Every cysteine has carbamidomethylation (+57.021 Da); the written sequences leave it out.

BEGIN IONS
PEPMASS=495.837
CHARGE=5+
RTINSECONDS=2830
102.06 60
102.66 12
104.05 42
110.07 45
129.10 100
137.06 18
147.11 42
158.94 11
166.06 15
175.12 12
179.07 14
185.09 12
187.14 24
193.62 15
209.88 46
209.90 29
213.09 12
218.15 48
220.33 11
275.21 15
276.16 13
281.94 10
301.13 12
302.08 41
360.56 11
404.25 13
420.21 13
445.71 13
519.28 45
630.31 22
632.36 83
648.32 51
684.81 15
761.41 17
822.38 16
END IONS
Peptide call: VHYHEFNKEEQMAALEDEKK
P(correct): 0.90
Modifications: none | Order not shown by the fragments: V1-A13
Ions assigned: 102.06 [immonium E] | 104.05 [immonium M] | 110.07 [immonium H] | 129.10 [y1-H2O+] | 147.11 [y1+] | 193.62 [y3-H2O++] | 275.21 [y2+] | 404.25 [y3+] | 519.28 [y4+] | 630.31 [y5-H2O+] | 648.32 [y5+] | 761.41 [y6+] | 822.38 [b13++]

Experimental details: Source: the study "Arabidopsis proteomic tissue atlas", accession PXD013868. Taxonomy: Arabidopsis thaliana. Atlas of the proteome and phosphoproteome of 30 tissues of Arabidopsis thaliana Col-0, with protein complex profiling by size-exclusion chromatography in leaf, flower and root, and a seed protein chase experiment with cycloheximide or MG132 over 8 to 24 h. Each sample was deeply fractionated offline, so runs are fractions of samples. The sample: strain: Columbia-0; genotype: wild type. The digesting enzyme was trypsin. MS2 spectra: HCD, acquired on Q Exactive HF.